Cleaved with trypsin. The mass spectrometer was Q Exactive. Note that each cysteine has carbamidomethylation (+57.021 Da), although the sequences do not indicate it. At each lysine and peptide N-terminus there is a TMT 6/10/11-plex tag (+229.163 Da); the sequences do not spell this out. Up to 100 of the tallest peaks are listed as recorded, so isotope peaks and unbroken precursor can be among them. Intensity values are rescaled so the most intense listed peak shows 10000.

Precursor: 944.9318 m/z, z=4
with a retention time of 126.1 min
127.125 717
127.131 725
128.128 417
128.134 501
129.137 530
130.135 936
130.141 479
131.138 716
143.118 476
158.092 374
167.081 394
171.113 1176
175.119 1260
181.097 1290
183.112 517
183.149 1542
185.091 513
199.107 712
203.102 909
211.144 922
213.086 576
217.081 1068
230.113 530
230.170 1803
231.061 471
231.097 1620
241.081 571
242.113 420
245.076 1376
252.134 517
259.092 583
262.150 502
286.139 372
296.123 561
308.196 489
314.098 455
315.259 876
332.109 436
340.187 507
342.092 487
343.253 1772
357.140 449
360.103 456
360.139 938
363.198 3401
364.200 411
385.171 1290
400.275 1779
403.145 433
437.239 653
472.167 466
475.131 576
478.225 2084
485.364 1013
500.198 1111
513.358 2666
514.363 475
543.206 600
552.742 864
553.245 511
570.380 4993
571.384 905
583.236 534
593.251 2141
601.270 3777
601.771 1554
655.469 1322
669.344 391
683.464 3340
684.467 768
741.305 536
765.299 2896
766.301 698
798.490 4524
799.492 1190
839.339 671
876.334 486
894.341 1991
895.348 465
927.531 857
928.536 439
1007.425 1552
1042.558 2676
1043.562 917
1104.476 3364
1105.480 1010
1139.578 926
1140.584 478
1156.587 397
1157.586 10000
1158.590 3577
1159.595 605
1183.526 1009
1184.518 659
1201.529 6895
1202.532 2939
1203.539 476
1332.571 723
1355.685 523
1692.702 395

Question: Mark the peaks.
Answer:
  1157.586 b9+
  1201.529 y11+
  570.380 b4+
  798.490 b6+
  601.270 y11++
  1158.590 b9+ isotope
  363.198 y3+
  1104.476 y10+
  683.464 b5+
  1202.532 y11+ isotope
  765.299 y7+
  1042.558 b8+
  513.358 b3+
  593.251 y5+
  478.225 y4+
  894.341 y8+
  230.170 whole tag
  400.275 b2+
  343.253 b1+
  231.097 internal-TE
  601.771 y11++ isotope
  1007.425 y9+
  183.149 internal-PL-CO
  245.076 internal-DE
  655.469 a5+
  181.097 internal-PT-H2O
  385.171 internal-DPTA
  175.119 y1+
  799.492 b6+ isotope
  171.113 internal-GL
  500.198 internal-PTADD
  217.081 internal-DT
  485.364 a3+
  1105.480 y10+ isotope
  1183.526 y11-H2O+
  360.139 internal-TEE
  130.135 reporter
  1139.578 b9-H2O+
  211.144 internal-PL
  1043.562 b8+ isotope
  203.102 internal-TE-CO
  571.384 b4+ isotope
  315.259 a1+
  552.742 y10++
  927.531 b7+
  684.467 b5+ isotope
  127.131 reporter
  1332.571 y12+
  127.125 reporter
  131.138 reporter
  199.107 internal-PT
  766.301 y7+ isotope
  437.239 internal-PPLE
  1159.595 b9+ 2nd isotope
  259.092 internal-EE
  475.131 internal-DEDD
  213.086 internal-DP
  241.081 internal-EE-H2O
  129.137 reporter
  230.113 internal-SAA
  1355.685 b11+
  185.091 internal-DP-CO
  553.245 y10++ isotope
  340.187 internal-PLE
  262.150 y2+
  128.134 reporter
  308.196 internal-PPL
  342.092 internal-DED-H2O
  876.334 y8-H2O+
  130.141 reporter
  1140.584 b9-H2O+ isotope
  1203.539 y11+ 2nd isotope
  143.118 internal-GL-CO
  514.363 b3+ isotope
  231.061 internal-DD
  895.348 y8+ isotope
  360.103 internal-DED
  314.098 internal-DDT-H2O
  928.536 b7+ isotope
  332.109 internal-DDT
  403.145 internal-TADD
  128.128 reporter
  364.200 y3+ isotope
  158.092 y1-NH3+
  286.139 internal-GID

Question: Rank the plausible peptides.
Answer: LGLGIDEDDPTADDTSAAVTEEMPPLEGDDDTSR
How sure: 0.99
Competing matches: none

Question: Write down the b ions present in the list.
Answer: b1, b2, b3, b4, b5, b6, b7, b8, b9 and b11.

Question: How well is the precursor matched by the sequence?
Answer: That is an error of +1.0 ppm, since the calculated m/z is 944.9309.